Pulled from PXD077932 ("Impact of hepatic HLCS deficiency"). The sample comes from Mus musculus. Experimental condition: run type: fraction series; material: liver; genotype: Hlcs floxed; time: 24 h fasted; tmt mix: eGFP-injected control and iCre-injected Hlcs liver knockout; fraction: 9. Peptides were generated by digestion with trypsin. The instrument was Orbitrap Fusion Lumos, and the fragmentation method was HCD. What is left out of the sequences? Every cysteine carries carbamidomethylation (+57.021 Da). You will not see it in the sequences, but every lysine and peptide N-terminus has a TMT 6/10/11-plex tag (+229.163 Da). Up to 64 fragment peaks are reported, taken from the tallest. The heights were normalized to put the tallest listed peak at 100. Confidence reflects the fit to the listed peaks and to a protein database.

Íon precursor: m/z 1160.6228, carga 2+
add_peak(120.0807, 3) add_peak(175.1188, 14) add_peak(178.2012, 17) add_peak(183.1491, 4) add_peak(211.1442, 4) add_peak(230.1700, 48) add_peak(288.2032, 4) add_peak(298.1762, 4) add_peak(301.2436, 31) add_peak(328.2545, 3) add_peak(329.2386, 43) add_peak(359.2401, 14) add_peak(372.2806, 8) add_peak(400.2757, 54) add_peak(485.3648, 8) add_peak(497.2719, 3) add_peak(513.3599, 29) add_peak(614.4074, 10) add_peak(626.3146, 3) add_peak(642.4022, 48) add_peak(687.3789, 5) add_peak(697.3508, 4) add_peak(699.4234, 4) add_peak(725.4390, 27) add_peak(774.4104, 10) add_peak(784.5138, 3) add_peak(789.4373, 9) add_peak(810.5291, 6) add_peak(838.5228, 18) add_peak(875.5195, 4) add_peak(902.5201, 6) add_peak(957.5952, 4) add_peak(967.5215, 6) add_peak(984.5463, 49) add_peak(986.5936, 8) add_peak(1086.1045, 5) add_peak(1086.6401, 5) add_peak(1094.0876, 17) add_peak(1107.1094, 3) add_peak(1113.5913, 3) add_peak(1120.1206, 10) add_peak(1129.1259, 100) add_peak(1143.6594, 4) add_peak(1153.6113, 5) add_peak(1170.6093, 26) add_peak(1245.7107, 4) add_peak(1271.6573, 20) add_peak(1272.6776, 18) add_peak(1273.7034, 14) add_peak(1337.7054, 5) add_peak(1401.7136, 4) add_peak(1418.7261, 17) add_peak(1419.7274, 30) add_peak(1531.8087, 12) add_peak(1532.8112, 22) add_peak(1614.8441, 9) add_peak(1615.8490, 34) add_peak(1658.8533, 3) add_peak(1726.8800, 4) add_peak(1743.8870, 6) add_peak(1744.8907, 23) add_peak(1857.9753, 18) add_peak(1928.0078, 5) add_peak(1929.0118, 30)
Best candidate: VALEM(ox)LFTGEPISAQEALR
Estimated confidence: almost certain, 99%
Modified residues: oxidation on M5
Formula: C100[13C]4H171N24[15N]O32S
Theoretical neutral mass: 2319.2347 Da
Precursor error: -1.6 ppm
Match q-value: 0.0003
Taxon: Mus musculus
Stretches of unproven order: P11-I12, A14-E16
Fragment annotation:
400.2757: b2
984.5463: y9
230.1700: whole tag
642.4022: b4
329.2386: b1
1615.8490: b13-H2O
301.2436: a1
513.3599: b3
725.4390: b5-CH4SO
1170.6093: y11
1271.6573: y12
838.5228: b6-CH4SO
1418.7261: y13
175.1188: y1
359.2401: y3
1531.8087: y14
614.4074: a4
774.4104: y7
1614.8441: y15-CH4SO
789.4373: b5
372.2806: a2
485.3648: a3
902.5201: b6
1743.8870: y16-CH4SO
967.5215: y9-NH3
1928.0078: y18-CH4SO
1086.6401: b8-CH4SO
687.3789: y6
298.1762: int. PIS
1143.6594: b9-CH4SO
211.1442: int. PI
183.1491: int. PI-CO
288.2032: y2
626.3146: int. PISAQE
497.2719: int. PISAQ
120.0807: F immonium
1113.5913: y10